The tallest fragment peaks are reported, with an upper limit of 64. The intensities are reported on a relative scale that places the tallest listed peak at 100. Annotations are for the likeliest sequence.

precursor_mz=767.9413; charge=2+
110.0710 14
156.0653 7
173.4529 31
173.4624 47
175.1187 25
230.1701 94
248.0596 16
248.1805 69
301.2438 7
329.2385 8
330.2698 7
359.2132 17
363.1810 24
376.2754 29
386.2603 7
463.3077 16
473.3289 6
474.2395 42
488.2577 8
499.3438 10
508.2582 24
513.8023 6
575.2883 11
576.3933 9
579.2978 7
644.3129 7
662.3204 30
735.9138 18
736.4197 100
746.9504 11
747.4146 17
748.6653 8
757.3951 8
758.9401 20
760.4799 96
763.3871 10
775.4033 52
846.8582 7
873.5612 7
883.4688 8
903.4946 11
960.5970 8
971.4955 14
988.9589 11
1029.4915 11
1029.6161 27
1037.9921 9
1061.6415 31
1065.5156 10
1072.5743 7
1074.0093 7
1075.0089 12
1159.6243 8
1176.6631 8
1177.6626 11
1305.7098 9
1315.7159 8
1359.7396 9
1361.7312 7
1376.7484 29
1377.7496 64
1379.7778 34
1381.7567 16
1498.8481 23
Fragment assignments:
376.2754 y1
463.3077 y2
576.3933 y3
760.4799 y5
873.5612 y6
960.5970 y7
1061.6415 y8
1176.6631 y9
359.2132 b1
474.2395 b2
575.2883 b3
662.3204 b4
775.4033 b5
1072.5743 b8
644.3129 b4-H2O
757.3951 b5-H2O
747.4146 a5
758.9401 prec-H2O²⁺
230.1701 whole tag
1177.6626 y9 iso1
Sequences that fit:
- (+229.16)-EDTSLPSLSK(+229.16) - 0.99
Molecular formula: C61[13C]8H117N13[15N]2O23 | Monoisotopic mass: 1533.8656 Da | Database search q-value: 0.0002 | Protein match: Rho GTPase-activating protein 35 (ARHGAP35, Q9NRY4) | Protein positions: 998-1007 | Taxon: Homo sapiens | Observed mass: 1533.868 Da | Order not shown by the fragments: P6-S7

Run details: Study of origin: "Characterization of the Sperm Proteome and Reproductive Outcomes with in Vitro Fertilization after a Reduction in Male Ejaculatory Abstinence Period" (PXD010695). Sample: Homo sapiens. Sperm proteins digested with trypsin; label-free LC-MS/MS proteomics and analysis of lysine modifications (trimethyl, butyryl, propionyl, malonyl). Conditions of this sample: material: sperm from semen; clinical group: normal. The sample was digested using trypsin. Recorded with HCD fragmentation (instrument: Orbitrap Fusion).